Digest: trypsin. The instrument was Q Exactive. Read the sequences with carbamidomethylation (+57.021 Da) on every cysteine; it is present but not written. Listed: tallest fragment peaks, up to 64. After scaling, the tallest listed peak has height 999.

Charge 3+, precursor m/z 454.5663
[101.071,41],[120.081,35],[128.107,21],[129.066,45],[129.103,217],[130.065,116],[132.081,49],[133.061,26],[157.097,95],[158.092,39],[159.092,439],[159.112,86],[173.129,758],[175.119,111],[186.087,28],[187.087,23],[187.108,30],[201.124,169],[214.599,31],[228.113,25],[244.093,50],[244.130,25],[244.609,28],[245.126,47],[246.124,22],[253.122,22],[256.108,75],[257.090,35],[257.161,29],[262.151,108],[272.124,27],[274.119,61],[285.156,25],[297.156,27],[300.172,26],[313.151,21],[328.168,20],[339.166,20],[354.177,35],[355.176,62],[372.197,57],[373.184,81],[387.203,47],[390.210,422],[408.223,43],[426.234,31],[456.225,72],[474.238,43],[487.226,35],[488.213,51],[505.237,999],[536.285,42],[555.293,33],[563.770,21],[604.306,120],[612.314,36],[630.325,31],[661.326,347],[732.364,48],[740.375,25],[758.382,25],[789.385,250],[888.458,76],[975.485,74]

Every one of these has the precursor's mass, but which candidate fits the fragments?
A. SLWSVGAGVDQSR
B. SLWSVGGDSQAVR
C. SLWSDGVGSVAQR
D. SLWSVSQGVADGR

The peptide is SLWSVGAGVDQSR (A). Matched fragment ions of the b and y series: 16 for A, 9 for B, 6 for C and 7 for D.

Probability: 0.99
Assigned peaks:
mz,ion
505.237,y4
173.129,a2
159.092,W immonium
390.210,y3
661.326,y6
789.385,y8
129.103,int(VG-CO)
201.124,b2
604.306,y5
175.119,y1
262.151,y2
157.097,int(VG)
159.112,int(SV-CO)
373.184,y3-NH3
888.458,y9
256.108,int(WS-H2O)
975.485,y10
456.225,b4-H2O
274.119,int(WS)
372.197,y3-H2O
488.213,y4-NH3
244.093,int(DQ)
732.364,y7
245.126,y2-NH3
387.203,b3
129.066,int(GA)
474.238,b4
101.071,Q immonium
158.092,y1-NH3
612.314,b6-H2O
487.226,y4-H2O
555.293,b5-H2O
630.325,b6
187.108,int(SV)
186.087,int(GAG)
244.609,y4-NH3++
272.124,int(GVD)
300.172,int(LW)
285.156,int(VGAG)
740.375,b8-H2O
244.130,int(SVG)
758.382,b8
253.122,y4++
246.124,int(WS-CO)